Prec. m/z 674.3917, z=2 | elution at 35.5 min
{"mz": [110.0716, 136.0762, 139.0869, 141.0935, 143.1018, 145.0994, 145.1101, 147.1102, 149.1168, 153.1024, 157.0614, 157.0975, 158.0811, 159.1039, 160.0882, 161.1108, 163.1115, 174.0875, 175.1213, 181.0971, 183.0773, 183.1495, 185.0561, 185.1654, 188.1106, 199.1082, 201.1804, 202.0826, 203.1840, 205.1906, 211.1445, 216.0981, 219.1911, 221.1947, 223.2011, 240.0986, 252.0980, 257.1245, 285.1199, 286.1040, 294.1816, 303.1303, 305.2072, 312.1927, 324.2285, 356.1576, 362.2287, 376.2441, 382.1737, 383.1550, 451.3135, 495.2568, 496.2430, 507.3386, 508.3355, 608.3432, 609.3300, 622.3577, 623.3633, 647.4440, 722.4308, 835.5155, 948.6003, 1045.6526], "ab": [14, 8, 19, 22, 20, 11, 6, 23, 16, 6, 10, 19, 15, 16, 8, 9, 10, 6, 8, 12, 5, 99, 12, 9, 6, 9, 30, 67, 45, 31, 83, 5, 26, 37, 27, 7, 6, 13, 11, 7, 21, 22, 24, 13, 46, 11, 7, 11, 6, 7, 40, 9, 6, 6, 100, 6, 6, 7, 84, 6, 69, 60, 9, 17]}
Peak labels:
| m/z | ion |
|---|---|
| 174.09 | a2 |
| 185.06 | b2-NH3 |
| 202.08 | b2 |
| 285.12 | b3-H2O |
| 286.10 | b3-NH3 |
| 294.18 | internal TPI-H2O |
| 303.13 | b3 |
| 312.19 | internal TPI |
| 324.23 | internal PIL |
| 382.17 | b4-H2O |
| 383.16 | b4-NH3 |
| 451.31 | y1 |
| 495.26 | b5-H2O |
| 496.24 | b5-NH3 |
| 508.34 | y2 |
| 608.34 | b6-H2O |
| 622.36 | y9-NH3^2+ |
| 623.36 | y3 |
| 722.43 | y4 |
| 835.52 | y5 |
| 948.60 | y6 |
| 1045.65 | y7 |
Top hit: SNTPILVDGK(itraq8)
Estimated confidence: confident
PTMs: an iTRAQ 8-plex tag on K10 | Calculated monoisotopic mass: 1346.7712 Da | Error: -1.8 ppm | Matched intensity: 45% | Bonds covered: 8 of 9 | Order taken from the database: S1-N2

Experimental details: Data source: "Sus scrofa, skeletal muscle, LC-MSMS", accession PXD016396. Sample from Sus scrofa domesticus. The sample: run type: fraction series; strain: Duroc x Landrace x Large White crossbred; material: longissimus dorsi skeletal muscle; multiplexed diets: control (1.31% lysine), lysine deficiency (0.83% lysine), lysine rescue, pooled reference; fraction: 10. Digest: trypsin. The peptide ions were fragmented by HCD; the mass spectrometer was Orbitrap Fusion.